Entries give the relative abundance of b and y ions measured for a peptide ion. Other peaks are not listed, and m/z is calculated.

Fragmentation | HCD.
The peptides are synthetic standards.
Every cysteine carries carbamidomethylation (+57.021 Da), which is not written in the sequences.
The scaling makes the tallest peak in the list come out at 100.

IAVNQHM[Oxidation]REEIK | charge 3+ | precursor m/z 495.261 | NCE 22
{147.113, 3} "y1"
{185.128, 24} "b2"
{260.197, 13} "y2"
{284.197, 3} "b3"
{411.213, 3} "y6(2+)"
{479.742, 3} "y7(2+)"
{543.772, 2} "y8(2+)"
{600.793, 27} "y9(2+)"
{612.793, 29} "b10(2+)"
{650.327, 100} "y10(2+)"
{669.335, 5} "b11(2+)"
{685.846, 80} "y11(2+)"

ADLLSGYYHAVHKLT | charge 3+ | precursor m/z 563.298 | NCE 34
{120.066, 38} "y1"
{187.071, 42} "b2"
{233.150, 25} "y2"
{300.155, 68} "b3"
{361.245, 42} "y3"
{403.238, 14} "y7(2+)"
{484.769, 12} "y8(2+)"
{498.303, 25} "y4"
{566.301, 7} "y9(2+)"
{594.812, 25} "y10(2+)"
{597.372, 11} "y5"
{638.328, 100} "y11(2+)"
{668.409, 27} "y6"
{694.870, 39} "y12(2+)"
{728.373, 8} "b13(2+)"
{751.412, 10} "y13(2+)"
{805.468, 19} "y7"
{808.925, 5} "y14(2+)"
{968.531, 13} "y8"
{1188.616, 7} "y10"
{1275.648, 8} "y11"

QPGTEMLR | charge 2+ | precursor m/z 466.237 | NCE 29
{175.119, 37} "y1"
{226.119, 1} "b2"
{288.203, 25} "y2"
{325.171, 2} "y5(2+)"
{402.208, 13} "y7(2+)"
{419.243, 64} "y3"
{548.286, 66} "y4"
{649.334, 12} "y5"
{706.355, 100} "y6"
{803.408, 5} "y7"

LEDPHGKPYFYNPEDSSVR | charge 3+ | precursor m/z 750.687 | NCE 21
{175.119, 3} "y1"
{243.134, 12} "b2"
{358.161, 15} "b3"
{395.190, 36} "y7(2+)"
{448.251, 12} "y4"
{452.212, 13} "y8(2+)"
{519.256, 3} "b9(2+)"
{533.744, 4} "y9(2+)"
{563.278, 8} "y5"
{592.273, 7} "b5"
{592.790, 14} "b10(2+)"
{607.278, 2} "y10(2+)"
{649.294, 2} "b6"
{674.322, 36} "b11(2+)"
{692.321, 7} "y6"
{731.344, 71} "b12(2+)"
{737.336, 14} "y12(2+)"
{777.389, 5} "b7"
{779.870, 3} "b13(2+)"
{789.374, 100} "y7"
{801.383, 2} "y13(2+)"
{829.894, 10} "y14(2+)"
{844.391, 5} "b14(2+)"
{898.424, 5} "y15(2+)"
{901.905, 13} "b15(2+)"
{903.417, 23} "y8"
{945.421, 2} "b16(2+)"
{946.950, 23} "y16(2+)"
{1004.463, 7} "y17(2+)"
{1066.480, 9} "y9"
{1184.573, 3} "b10"
{1213.548, 3} "y10"
{1347.637, 4} "b11"
{1461.680, 6} "b12"

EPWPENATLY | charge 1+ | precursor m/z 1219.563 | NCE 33
{182.081, 2} "y1"
{227.103, 100} "b2"
{295.165, 5} "y2"
{396.213, 3} "y3"
{413.182, 54} "b3"
{510.235, 23} "b4"
{581.293, 6} "y5"
{639.277, 6} "b5"
{753.320, 5} "b6"
{807.388, 40} "y7"
{824.357, 5} "b7"
{925.405, 5} "b8"
{993.468, 13} "y8"
{1038.489, 3} "b9"
{1090.520, 2} "y9"

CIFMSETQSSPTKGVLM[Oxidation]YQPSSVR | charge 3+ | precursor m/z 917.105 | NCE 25
{175.119, 2} "y1"
{274.122, 53} "b2"
{421.190, 41} "b3"
{545.304, 27} "y5"
{548.776, 6} "y9(2+)"
{552.231, 10} "b4"
{639.263, 3} "b5"
{673.363, 8} "y6"
{789.919, 20} "y14(2+)"
{827.384, 7} "b15(2+)"
{833.435, 13} "y15(2+)"
{836.426, 14} "y7"
{876.951, 20} "y16(2+)"
{883.926, 6} "b16(2+)"
{940.980, 10} "y17(2+)"
{983.461, 9} "y8"
{991.504, 21} "y18(2+)"
{1056.026, 18} "y19(2+)"
{1084.444, 2} "b9"
{1096.546, 11} "y9"
{1099.542, 62} "y20(2+)"
{1103.005, 3} "b19(2+)"
{1165.062, 49} "y21(2+)"
{1238.596, 100} "y22(2+)"
{1252.635, 3} "y11"

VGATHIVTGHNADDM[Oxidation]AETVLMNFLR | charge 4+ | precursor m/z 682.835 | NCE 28
{157.097, 2} "b2"
{175.119, 12} "y1"
{228.134, 5} "b3"
{288.203, 7} "y2"
{340.681, 5} "y5(2+)"
{397.223, 9} "y6(2+)"
{425.214, 1} "b13(3+)"
{435.271, 10} "y3"
{446.757, 2} "y7(2+)"
{463.557, 4} "b14(3+)"
{466.241, 4} "b5"
{487.264, 4} "b10(2+)"
{497.281, 2} "y8(2+)"
{512.568, 17} "b15(3+)"
{536.247, 4} "b16(3+)"
{544.286, 4} "b11(2+)"
{549.314, 46} "y4"
{579.262, 5} "b17(3+)"
{579.325, 4} "b6"
{579.804, 2} "b12(2+)"
{597.321, 1} "y10(2+)"
{612.944, 23} "b18(3+)"
{631.626, 2} "y16(3+)"
{637.318, 3} "b13(2+)"
{645.967, 3} "b19(3+)"
{670.839, 2} "y11(2+)"
{680.355, 100} "y5"
{694.831, 25} "b14(2+)"
{768.349, 55} "b15(2+)"
{793.439, 95} "y6"
{803.868, 50} "b16(2+)"
{814.379, 3} "b23(3+)"
{868.389, 41} "b17(2+)"
{878.406, 2} "y15(2+)"
{892.507, 20} "y7"
{918.913, 34} "b18(2+)"
{968.447, 16} "b19(2+)"
{993.555, 24} "y8"
{1024.989, 9} "b20(2+)"

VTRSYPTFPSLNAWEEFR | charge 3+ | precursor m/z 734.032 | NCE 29
{175.119, 5} "y1"
{201.123, 1} "b2"
{322.187, 12} "y2"
{352.690, 3} "b6(2+)"
{357.224, 1} "b3"
{403.214, 4} "b7(2+)"
{444.257, 2} "b4"
{451.230, 10} "y3"
{476.748, 5} "b8(2+)"
{525.274, 2} "b9(2+)"
{532.762, 1} "y8(2+)"
{568.790, 3} "b10(2+)"
{580.273, 19} "y4"
{607.320, 17} "b5"
{624.804, 50} "y10(2+)"
{698.338, 10} "y11(2+)"
{704.373, 2} "b6"
{717.872, 8} "b13(2+)"
{766.352, 43} "y5"
{797.388, 1} "y13(2+)"
{805.420, 36} "b7"
{837.389, 28} "y6"
{875.433, 1} "b15(2+)"
{951.432, 54} "y7"
{952.489, 100} "b8"
{1064.516, 14} "y8"
{1136.573, 11} "b10"
{1151.548, 19} "y9"
{1248.601, 48} "y10"
{1434.738, 2} "b13"

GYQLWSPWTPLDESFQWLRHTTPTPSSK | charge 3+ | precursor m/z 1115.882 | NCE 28
{147.113, 9} "y1"
{221.092, 28} "b2"
{349.151, 100} "b3"
{418.230, 32} "y4"
{462.235, 26} "b4"
{616.330, 30} "y6"
{648.314, 20} "b5"
{717.378, 16} "y7"
{735.346, 16} "b6"
{818.425, 10} "y8"
{951.479, 10} "y16(2+)"
{955.484, 11} "y9"
{1111.585, 10} "y10"
{1114.061, 28} "y19(2+)"
{1164.585, 18} "y20(2+)"
{1224.670, 10} "y11"
{1257.624, 7} "y21(2+)"
{1306.151, 36} "y22(2+)"
{1349.667, 22} "y23(2+)"
{1410.749, 10} "y12"
{1442.706, 9} "y24(2+)"

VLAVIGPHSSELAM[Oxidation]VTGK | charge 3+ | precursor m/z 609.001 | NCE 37
{147.113, 23} "y1"
{204.134, 48} "y2"
{213.160, 100} "b2"
{284.197, 60} "b3"
{305.182, 63} "y3"
{383.265, 4} "b4"
{404.250, 16} "y4"
{551.286, 5} "y5"
{588.290, 17} "y11(2+)"
{622.323, 8} "y6"
{636.816, 10} "y12(2+)"
{665.327, 27} "y13(2+)"
{721.869, 22} "y14(2+)"
{735.407, 3} "y7"
{771.403, 9} "y15(2+)"
{806.922, 27} "y16(2+)"
{864.450, 3} "y8"
{951.482, 11} "y9"
{1038.514, 24} "y10"
{1175.573, 13} "y11"
{1329.647, 5} "y13"

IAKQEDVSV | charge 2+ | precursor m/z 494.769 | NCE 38
{118.086, 57} "y1"
{185.128, 13} "b2"
{205.118, 100} "y2"
{304.187, 1} "y3"
{313.223, 6} "b3"
{343.179, 10} "b6(2+)"
{441.282, 15} "b4"
{570.325, 11} "b5"
{685.352, 35} "b6"
{784.420, 6} "b7"
{804.410, 5} "y7"
{871.452, 2} "b8"
{875.447, 3} "y8"

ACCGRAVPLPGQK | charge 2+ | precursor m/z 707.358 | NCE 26
{147.113, 11} "y1"
{275.171, 3} "y2"
{429.246, 88} "y4"
{436.697, 4} "b8(2+)"
{541.765, 3} "b10(2+)"
{634.305, 3} "b12(2+)"
{639.382, 27} "y6"
{676.265, 3} "b6"
{775.334, 43} "b7"
{985.471, 100} "b9"
{1139.545, 8} "b11"
{1267.603, 10} "b12"

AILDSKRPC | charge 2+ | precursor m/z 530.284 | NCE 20
{179.048, 6} "y1"
{185.128, 31} "b2"
{276.101, 20} "y2"
{298.213, 11} "b3"
{381.682, 15} "y6(2+)"
{413.239, 9} "b4"
{432.202, 15} "y3"
{438.224, 100} "y7(2+)"
{494.766, 12} "y8(2+)"
{560.297, 10} "y4"
{628.366, 7} "b6"
{647.329, 25} "y5"
{762.356, 42} "y6"
{784.468, 19} "b7"
{875.440, 48} "y7"

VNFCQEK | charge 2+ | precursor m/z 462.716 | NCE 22
{147.113, 6} "y1"
{214.119, 48} "b2"
{276.155, 3} "y2"
{356.160, 7} "y5(2+)"
{361.187, 7} "b3"
{404.214, 5} "y3"
{413.182, 12} "y6(2+)"
{521.218, 1} "b4"
{564.245, 21} "y4"
{649.276, 1} "b5"
{711.313, 100} "y5"
{778.319, 1} "b6"
{825.356, 56} "y6"